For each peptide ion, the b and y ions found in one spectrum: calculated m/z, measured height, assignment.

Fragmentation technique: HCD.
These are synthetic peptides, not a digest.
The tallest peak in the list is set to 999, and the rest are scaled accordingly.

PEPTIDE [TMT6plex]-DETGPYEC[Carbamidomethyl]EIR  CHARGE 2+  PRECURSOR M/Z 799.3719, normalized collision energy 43
```
Masse 175.1190 Int. 999 y1
Masse 288.2030 Int. 619 y2
Masse 345.1971 Int. 629 b1
Masse 474.2397 Int. 300 b2
Masse 575.2874 Int. 270 b3
Masse 577.2762 Int. 250 y4
Masse 632.3089 Int. 799 b4
Masse 892.4250 Int. 240 b6
Masse 966.4349 Int. 110 y7
Masse 1021.4676 Int. 230 b7
Masse 1023.4564 Int. 140 y8
Masse 1124.5040 Int. 150 y9
Masse 1253.5466 Int. 180 y10
```

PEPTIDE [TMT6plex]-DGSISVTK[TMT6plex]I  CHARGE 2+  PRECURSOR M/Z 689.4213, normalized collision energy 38
```
Masse 345.1971 Int. 999 b1
Masse 402.2186 Int. 310 b2
Masse 489.2506 Int. 869 b3
Masse 489.3598 Int. 579 y2
Masse 590.4075 Int. 829 y3
Masse 602.3347 Int. 659 b4
Masse 623.8740 Int. 849 b8²⁺
Masse 776.5079 Int. 939 y5
Masse 788.4351 Int. 609 b6
Masse 1033.6455 Int. 619 y8
```

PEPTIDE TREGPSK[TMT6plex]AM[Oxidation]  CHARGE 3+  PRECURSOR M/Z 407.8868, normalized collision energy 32
```
Masse 166.0532 Int. 380 y1
Masse 222.6137 Int. 10 b4²⁺
Masse 237.0903 Int. 180 y2
Masse 258.1561 Int. 40 b2
Masse 387.1987 Int. 30 b3
Masse 389.7202 Int. 20 y5²⁺
Masse 444.2201 Int. 230 b4
Masse 493.2850 Int. 999 b7²⁺
Masse 528.8036 Int. 390 b8²⁺
Masse 594.3483 Int. 30 y3
Masse 628.3049 Int. 40 b6
Masse 681.3802 Int. 30 y4
```

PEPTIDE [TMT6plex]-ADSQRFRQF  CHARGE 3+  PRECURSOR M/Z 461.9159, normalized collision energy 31
```
Masse 166.0863 Int. 114 y1
Masse 301.2073 Int. 57 b1
Masse 394.2166 Int. 143 b5²⁺
Masse 416.2343 Int. 885 b2
Masse 450.2459 Int. 86 y3
Masse 467.7508 Int. 86 b6²⁺
Masse 484.7567 Int. 999 y7²⁺
Masse 503.2663 Int. 143 b3
Masse 542.2701 Int. 57 y8²⁺
Masse 545.8014 Int. 143 b7²⁺
Masse 597.3143 Int. 228 y4
Masse 631.3249 Int. 57 b4
```

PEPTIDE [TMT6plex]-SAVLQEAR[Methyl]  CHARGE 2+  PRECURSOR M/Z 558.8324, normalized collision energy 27
```
Masse 189.1346 Int. 999 y1
Masse 260.1717 Int. 749 y2
Masse 317.2022 Int. 200 b1
Masse 388.2393 Int. 210 b2
Masse 487.3078 Int. 330 b3
Masse 600.3918 Int. 300 b4
Masse 630.3569 Int. 190 y5
Masse 728.4504 Int. 250 b5
Masse 729.4254 Int. 130 y6
Masse 800.4625 Int. 230 y7
Masse 857.4930 Int. 629 b6
Masse 928.5301 Int. 480 b7
```

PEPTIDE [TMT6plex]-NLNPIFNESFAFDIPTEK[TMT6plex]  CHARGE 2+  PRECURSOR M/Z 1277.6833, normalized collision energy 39
```
Masse 344.2131 Int. 420 b1
Masse 376.2757 Int. 270 y1
Masse 457.2972 Int. 310 b2
Masse 505.3183 Int. 110 y2
Masse 571.3401 Int. 779 b3
Masse 606.3660 Int. 40 y3
Masse 668.3929 Int. 170 b4
Masse 703.4188 Int. 999 y4
Masse 781.4769 Int. 230 b5
Masse 816.5028 Int. 270 y5
Masse 928.5453 Int. 100 b6
Masse 931.5298 Int. 90 y6
Masse 1042.5883 Int. 50 b7
Masse 1078.5981 Int. 70 y7
Masse 1149.6353 Int. 50 y8
Masse 1171.6309 Int. 60 b8
Masse 1258.6630 Int. 40 b9
Masse 1296.7037 Int. 30 y9
Masse 1383.7357 Int. 30 y10
Masse 1405.7313 Int. 10 b10
Masse 1476.7684 Int. 20 b11
Masse 1738.8638 Int. 20 b13
```

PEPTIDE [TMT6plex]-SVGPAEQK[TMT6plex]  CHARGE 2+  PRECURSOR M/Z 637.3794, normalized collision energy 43
```
Masse 317.2022 Int. 999 b1
Masse 376.2757 Int. 519 y1
Masse 416.2707 Int. 470 b2
Masse 473.2921 Int. 420 b3
Masse 504.3343 Int. 519 y2
Masse 633.3769 Int. 260 y3
Masse 641.3820 Int. 190 b5
Masse 704.4140 Int. 120 y4
Masse 770.4246 Int. 250 b6
Masse 801.4668 Int. 370 y5
Masse 858.4882 Int. 639 y6
Masse 957.5566 Int. 200 y7
```

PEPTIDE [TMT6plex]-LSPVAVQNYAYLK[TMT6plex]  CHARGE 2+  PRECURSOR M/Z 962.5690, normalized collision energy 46
```
Masse 343.2543 Int. 879 b1
Masse 376.2757 Int. 579 y1
Masse 430.2863 Int. 999 b2
Masse 489.3598 Int. 270 y2
Masse 527.3391 Int. 100 b3
Masse 626.4075 Int. 539 b4
Masse 652.4232 Int. 180 y3
Masse 697.4446 Int. 659 b5
Masse 723.4603 Int. 110 y4
Masse 796.5130 Int. 180 b6
Masse 886.5236 Int. 40 y5
Masse 924.5716 Int. 80 b7
Masse 1000.5665 Int. 20 y6
Masse 1038.6145 Int. 70 b8
Masse 1201.6779 Int. 10 b9
```

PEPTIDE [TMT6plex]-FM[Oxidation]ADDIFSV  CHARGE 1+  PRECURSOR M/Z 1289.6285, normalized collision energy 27
```
Masse 377.2386 Int. 220 b1
Masse 524.2740 Int. 170 b2
Masse 595.3112 Int. 120 b3
Masse 710.3381 Int. 440 b4
Masse 825.3651 Int. 999 b5
Masse 913.3972 Int. 20 y8
Masse 938.4491 Int. 759 b6
Masse 1085.5175 Int. 619 b7
Masse 1172.5496 Int. 270 b8
```

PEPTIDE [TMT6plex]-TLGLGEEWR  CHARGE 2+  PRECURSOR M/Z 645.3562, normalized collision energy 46
```
Masse 175.1190 Int. 999 y1
Masse 331.2179 Int. 639 b1
Masse 361.1983 Int. 819 y2
Masse 444.3019 Int. 280 b2
Masse 490.2408 Int. 140 y3
Masse 501.3234 Int. 739 b3
Masse 614.4075 Int. 260 b4
Masse 619.2834 Int. 20 y4
Masse 671.4290 Int. 380 b5
Masse 676.3049 Int. 70 y5
Masse 789.3890 Int. 30 y6
Masse 800.4716 Int. 210 b6
Masse 846.4105 Int. 90 y7
Masse 929.5141 Int. 40 b7
Masse 959.4945 Int. 50 y8
```

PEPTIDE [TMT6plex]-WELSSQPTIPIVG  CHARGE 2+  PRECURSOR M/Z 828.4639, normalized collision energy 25
```
Masse 175.1077 Int. 60 y2
Masse 385.2445 Int. 999 y4
Masse 658.3762 Int. 40 b3
Masse 696.4291 Int. 40 y7
Masse 745.4082 Int. 50 b4
Masse 832.4402 Int. 40 b5
Masse 960.4988 Int. 420 b6
Masse 1158.5992 Int. 120 b8
Masse 1271.6833 Int. 639 b9
```

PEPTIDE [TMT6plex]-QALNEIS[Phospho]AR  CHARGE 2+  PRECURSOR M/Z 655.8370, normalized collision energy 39
```
Masse 175.1190 Int. 979 y1
Masse 246.1561 Int. 370 y2
Masse 358.2288 Int. 829 b1
Masse 429.2659 Int. 829 b2
Masse 542.3500 Int. 490 b3
Masse 656.3929 Int. 999 b4
Masse 785.4355 Int. 739 b5
Masse 898.5195 Int. 70 b6
```